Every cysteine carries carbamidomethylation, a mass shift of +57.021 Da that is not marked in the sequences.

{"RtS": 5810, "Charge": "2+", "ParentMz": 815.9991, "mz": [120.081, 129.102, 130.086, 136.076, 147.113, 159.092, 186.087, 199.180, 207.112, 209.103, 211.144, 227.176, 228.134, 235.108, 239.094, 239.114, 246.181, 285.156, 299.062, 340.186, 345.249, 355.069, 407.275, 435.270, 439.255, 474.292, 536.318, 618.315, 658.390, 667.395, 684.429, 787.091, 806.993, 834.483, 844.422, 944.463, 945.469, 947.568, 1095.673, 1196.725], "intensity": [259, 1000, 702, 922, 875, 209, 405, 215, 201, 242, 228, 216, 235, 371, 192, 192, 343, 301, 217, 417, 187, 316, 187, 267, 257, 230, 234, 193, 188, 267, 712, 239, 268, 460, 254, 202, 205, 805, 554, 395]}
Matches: {"LLAHTGLQLPLEVVK": 0.99}
PTMs: none
Error: +1.1 ppm
Explained intensity: 67%
Cleavages seen: 10 of 14
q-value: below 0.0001
Protein match: Peroxisomal sarcosine oxidase (pipox, A0A8C4E2U3)
Protein's organism: Dicentrarchus labrax
Neutral mass: 1629.984 Da
Order not shown by the fragments: G6-Q8, P10-L11
Assignments:
129.102 y_1-H2O
130.086 y_1-NH3
147.113 y_1
199.180 a_2
209.103 AH internal
211.144 LP internal
227.176 b_2
239.114 HT internal
246.181 y_2
340.186 PLE internal
345.249 y_3
407.275 a_4
435.270 b_4
439.255 PLEV internal
474.292 y_4
536.318 b_5
658.390 y_12-H2O^2+
667.395 y_12^2+
684.429 y_6
806.993 p-H2O^2+
834.483 b_8
947.568 b_9
1095.673 y_10
1196.725 y_11

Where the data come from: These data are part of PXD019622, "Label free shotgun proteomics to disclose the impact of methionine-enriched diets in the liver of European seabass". The biological material was derived from Dicentrarchus labrax. Sample details: material: liver; time: 85 days of feeding. Protease for the digest: trypsin. Spectra were acquired on Q Exactive.